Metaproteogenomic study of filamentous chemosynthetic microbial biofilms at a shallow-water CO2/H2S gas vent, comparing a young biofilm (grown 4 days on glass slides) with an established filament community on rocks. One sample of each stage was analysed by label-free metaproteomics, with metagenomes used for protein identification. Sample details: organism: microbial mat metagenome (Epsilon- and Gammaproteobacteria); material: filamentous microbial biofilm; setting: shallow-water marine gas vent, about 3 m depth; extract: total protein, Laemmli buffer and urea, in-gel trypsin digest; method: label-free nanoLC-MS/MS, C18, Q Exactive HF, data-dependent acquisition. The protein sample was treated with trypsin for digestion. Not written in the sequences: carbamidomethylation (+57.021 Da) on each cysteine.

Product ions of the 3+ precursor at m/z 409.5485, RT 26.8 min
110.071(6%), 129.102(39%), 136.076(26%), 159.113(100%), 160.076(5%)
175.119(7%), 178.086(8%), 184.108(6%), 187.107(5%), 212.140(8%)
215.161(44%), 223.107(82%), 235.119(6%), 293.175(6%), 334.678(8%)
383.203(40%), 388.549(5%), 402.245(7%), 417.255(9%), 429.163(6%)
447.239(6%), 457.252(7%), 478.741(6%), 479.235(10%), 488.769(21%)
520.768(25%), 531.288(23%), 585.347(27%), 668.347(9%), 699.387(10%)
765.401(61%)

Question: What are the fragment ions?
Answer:
  175.119 y1
  402.245 y3
  531.288 y4
  668.347 y5
  334.678 y5++
  765.401 y6
  383.203 y6++
  520.768 y8++
  187.107 b2
  488.769 y8-CH4SO++
  223.107 b4-NH3++
  159.113 a2
  235.119 int PH
  110.071 imm. H

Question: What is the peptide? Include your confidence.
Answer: SVM(ox)KPHEVQR
ID confidence: 0.99

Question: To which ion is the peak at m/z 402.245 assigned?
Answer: At m/z 402.245 the ion is y3, which denotes the last 3 residues (VQR), charge 1+.

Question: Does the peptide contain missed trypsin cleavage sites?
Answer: None were missed.